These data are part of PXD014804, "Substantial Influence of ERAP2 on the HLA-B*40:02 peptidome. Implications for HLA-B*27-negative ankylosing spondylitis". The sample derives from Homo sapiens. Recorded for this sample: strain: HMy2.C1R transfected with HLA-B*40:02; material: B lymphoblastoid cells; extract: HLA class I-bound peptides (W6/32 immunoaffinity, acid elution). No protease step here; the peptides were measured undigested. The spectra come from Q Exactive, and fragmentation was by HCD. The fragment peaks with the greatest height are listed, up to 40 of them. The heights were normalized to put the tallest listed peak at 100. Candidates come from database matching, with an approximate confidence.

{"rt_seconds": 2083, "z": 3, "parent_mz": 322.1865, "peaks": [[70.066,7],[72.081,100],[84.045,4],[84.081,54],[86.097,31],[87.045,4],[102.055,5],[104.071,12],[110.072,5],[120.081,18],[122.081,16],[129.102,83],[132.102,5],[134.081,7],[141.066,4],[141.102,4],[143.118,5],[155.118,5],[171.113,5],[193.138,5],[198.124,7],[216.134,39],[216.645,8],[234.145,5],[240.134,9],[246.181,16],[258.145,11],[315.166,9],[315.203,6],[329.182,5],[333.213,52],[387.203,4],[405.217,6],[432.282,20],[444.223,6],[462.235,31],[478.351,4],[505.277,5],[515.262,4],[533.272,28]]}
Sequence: KEFGAVSKV
Est. probability: 99%
Alternative assignments: none close
Mass error: -1.3 ppm
Bonds covered: 6 of 8
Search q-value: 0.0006
From protein: U3 small nucleolar RNA-associated protein 15 homolog (UTP15, Q8TED0)
Location: 36-44
Species: Homo sapiens
Precursor neutral mass: 963.538 Da
Assignments: 72.081 -> imm(V); 84.081 -> imm(K-NH3); 333.213 -> y3; 216.134 -> internal SK; 462.235 -> b4; 533.272 -> b5; 432.282 -> y4; 120.081 -> imm(F); 246.181 -> y2; 258.145 -> b2; 315.166 -> internal GAVS; 240.134 -> b2-H2O; 216.645 -> y4 2+; 198.124 -> internal SK-H2O; 405.217 -> b3; 315.203 -> y3-H2O; 444.223 -> b4-H2O; 102.055 -> imm(E); 143.118 -> internal AV-CO; 505.277 -> a5; 171.113 -> internal AV; 84.045 -> imm(E-H2O); 515.262 -> b5-H2O; 387.203 -> b3-H2O